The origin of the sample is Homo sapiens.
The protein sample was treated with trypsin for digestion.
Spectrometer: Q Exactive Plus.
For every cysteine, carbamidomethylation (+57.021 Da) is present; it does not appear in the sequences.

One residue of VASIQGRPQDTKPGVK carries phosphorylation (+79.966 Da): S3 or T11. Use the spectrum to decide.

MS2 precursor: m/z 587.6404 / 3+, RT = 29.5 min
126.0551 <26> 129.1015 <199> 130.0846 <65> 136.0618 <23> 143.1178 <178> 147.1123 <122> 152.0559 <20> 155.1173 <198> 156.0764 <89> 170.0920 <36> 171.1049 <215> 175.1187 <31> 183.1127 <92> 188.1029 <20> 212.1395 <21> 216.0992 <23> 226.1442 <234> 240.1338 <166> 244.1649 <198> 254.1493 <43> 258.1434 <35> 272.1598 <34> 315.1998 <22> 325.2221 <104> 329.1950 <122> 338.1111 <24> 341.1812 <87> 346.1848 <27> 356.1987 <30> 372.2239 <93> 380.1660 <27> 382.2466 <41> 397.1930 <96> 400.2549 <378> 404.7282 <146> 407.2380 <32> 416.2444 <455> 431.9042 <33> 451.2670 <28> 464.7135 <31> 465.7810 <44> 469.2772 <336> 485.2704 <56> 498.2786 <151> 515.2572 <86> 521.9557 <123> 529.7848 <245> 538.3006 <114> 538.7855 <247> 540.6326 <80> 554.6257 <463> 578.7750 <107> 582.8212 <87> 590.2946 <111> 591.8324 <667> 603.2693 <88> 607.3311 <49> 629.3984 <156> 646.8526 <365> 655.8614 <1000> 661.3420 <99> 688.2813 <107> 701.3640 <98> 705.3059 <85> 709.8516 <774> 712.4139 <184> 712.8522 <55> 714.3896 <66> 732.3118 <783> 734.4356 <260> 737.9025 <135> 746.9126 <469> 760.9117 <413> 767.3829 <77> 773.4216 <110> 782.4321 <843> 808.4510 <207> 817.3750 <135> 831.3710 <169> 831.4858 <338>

Modification site S3, peptide VAS(ph)IQGRPQDTKPGVK. S3 fits y11++ at 591.8324, y6 at 629.3984 and y12++ at 655.8614; the alternative, T11, fails to.

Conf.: high
Fragment annotation:
* 147.1123 = y1
* 400.2549 = y4
* 629.3984 = y6
* 315.1998 = y6++
* 485.2704 = y9++
* 591.8324 = y11++
* 655.8614 = y12++
* 338.1111 = b3
* 129.1015 = y1-H2O
* 130.0846 = y1-NH3
* 382.2466 = y4-H2O
* 582.8212 = y11-H2O++
* 646.8526 = y12-H2O++
* 746.9126 = y14-H3PO4++
* 782.4321 = y15-H3PO4++
* 240.1338 = b3-H3PO4
* 538.3006 = b6-H3PO4
* 143.1178 = a2
* 254.1493 = internal PGV